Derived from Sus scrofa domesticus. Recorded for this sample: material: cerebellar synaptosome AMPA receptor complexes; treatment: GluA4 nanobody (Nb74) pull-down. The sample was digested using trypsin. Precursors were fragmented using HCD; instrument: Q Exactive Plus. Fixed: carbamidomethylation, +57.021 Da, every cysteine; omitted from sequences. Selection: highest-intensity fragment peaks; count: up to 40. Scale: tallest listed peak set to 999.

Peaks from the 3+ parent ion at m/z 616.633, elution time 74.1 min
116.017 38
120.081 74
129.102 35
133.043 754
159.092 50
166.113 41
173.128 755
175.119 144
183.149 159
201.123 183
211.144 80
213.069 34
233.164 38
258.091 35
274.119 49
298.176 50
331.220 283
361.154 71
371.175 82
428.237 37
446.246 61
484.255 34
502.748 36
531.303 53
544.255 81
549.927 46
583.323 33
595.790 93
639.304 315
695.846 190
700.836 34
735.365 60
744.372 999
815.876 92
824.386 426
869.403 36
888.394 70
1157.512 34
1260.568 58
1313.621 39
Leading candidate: SLCPISWVSAWDDRR
Est. probability: 0.99
Modifications: only the fixed ones
Theoretical neutral mass: 1846.8785 Da
Explained intensity: 91%
Bond coverage: 9 of 14
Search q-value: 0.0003
Source protein: Cytochrome c oxidase subunit 6B1 (COX6B, A0A4X1TKD2)
Residues: 79-93
Protein's organism: Sus scrofa
Fragment annotation:
116.017 38 none
120.081 74 none
129.102 35 none
133.043 754 immonium C(cam)
159.092 50 immonium W
166.113 41 y2²⁺
173.128 755 a2
175.119 144 y1
183.149 159 int. PI-CO
201.123 183 b2
211.144 80 int. PI
213.069 34 none
233.164 38 none
258.091 35 int. CP
274.119 49 int. SW
298.176 50 int. PIS
331.220 283 y2
361.154 71 b3
371.175 82 int. LCP
428.237 37 y3-H2O
446.246 61 y3
484.255 34 int. LCPI
502.748 36 y8²⁺
531.303 53 none
544.255 81 none
549.927 46 y13³⁺
583.323 33 int. PISWV
595.790 93 y9²⁺
639.304 315 y10²⁺
695.846 190 y11²⁺
700.836 34 none
735.365 60 y12-H2O²⁺
744.372 999 y12²⁺
815.876 92 y13-NH3²⁺
824.386 426 y13²⁺
869.403 36 none
888.394 70 y7-NH3
1157.512 34 none
1260.568 58 y10-NH3
1313.621 39 none